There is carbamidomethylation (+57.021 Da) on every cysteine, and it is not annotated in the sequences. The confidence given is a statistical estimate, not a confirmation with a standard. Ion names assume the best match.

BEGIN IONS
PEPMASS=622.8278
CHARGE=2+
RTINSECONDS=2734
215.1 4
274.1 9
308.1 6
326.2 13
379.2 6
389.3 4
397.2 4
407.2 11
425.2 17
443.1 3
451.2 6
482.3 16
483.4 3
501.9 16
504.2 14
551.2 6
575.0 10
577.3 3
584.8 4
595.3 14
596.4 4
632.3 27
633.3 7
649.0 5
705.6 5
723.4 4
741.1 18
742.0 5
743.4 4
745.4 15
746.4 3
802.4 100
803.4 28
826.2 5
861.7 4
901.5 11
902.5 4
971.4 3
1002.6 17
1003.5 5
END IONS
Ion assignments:
y7: 802.4
y7 isotope: 803.4
y5: 632.3
y9: 1002.6
b4-H2O: 425.2
b5-H2O: 482.3
y9 2+: 501.9
y6: 745.4
b6-H2O: 595.3
y4: 504.2
b3-H2O: 326.2
y8: 901.5
y2: 274.1
y5 isotope: 633.3
y8 2+: 451.2
y9 isotope: 1003.5
b6-H2O isotope: 596.4
y8 isotope: 902.5
a2: 215.1
y3: 389.3
b7-H2O: 723.4
b4: 443.1
y6 isotope: 746.4
b9: 971.4
b5-H2O isotope: 483.4
Call: EITVGLQDDVR (99%)
Modifications: none
Elemental formula: C52H89N15O20
Precursor error: +0.2 ppm
Share of listed intensity explained: 78%
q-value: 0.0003
Source protein: ATP-dependent 6-phosphofructokinase (pfk, Q4E657)
Protein positions: 447-457
Stretches of unproven order: E1-I2, V10-R11

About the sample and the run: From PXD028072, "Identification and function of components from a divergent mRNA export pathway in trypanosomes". Source organism: Trypanosoma cruzi Dm28c. The sample: strain: Dm28c; treatment: pull-down bait TcSub2. Proteolytic enzyme: trypsin. The peptides were measured on LTQ Orbitrap XL ETD. Fragment m/z values are accurate only to about 0.5.